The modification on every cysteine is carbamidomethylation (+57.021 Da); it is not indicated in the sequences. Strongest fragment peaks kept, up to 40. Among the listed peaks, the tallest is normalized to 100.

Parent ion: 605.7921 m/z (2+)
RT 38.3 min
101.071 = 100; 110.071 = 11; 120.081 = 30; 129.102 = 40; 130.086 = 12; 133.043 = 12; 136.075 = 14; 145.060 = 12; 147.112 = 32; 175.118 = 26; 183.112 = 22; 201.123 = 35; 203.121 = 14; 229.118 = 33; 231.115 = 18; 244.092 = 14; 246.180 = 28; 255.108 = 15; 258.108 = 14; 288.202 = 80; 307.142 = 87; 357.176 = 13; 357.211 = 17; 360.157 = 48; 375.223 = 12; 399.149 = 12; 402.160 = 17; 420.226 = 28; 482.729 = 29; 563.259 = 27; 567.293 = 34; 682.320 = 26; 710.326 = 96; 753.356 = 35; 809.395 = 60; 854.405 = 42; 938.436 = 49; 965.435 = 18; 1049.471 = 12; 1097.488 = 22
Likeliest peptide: LDQTADFICK
Estimated confidence: 0.99
Alternatives: nothing close
PTMs: only the fixed ones
Precursor error: -0.3 ppm
Backbone bonds with an ion: 9 of 9
Order not fixed by the main ion series: none
Identified fragments:
imm Q 101.071
imm F 120.081
y1-H2O+ 129.102
y1-NH3+ 130.086
imm C(cam) 133.043
y1+ 147.112
a2+ 201.123
b2+ 229.118
y2+ 307.142
b3+ 357.176
y3+ 420.226
y8-H2O++ 482.729
y4+ 567.293
y5+ 682.320
y6+ 753.356
y7+ 854.405
y8-NH3+ 965.435
y9+ 1097.488

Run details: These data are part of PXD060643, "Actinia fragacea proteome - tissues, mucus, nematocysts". The specimen is from Actinia fragacea. Recorded for this sample: material: nematocysts; extract: SDT buffer protein extract, trypsin digest. Peptides were generated by digestion with trypsin. Instrument for these spectra: Q Exactive HF.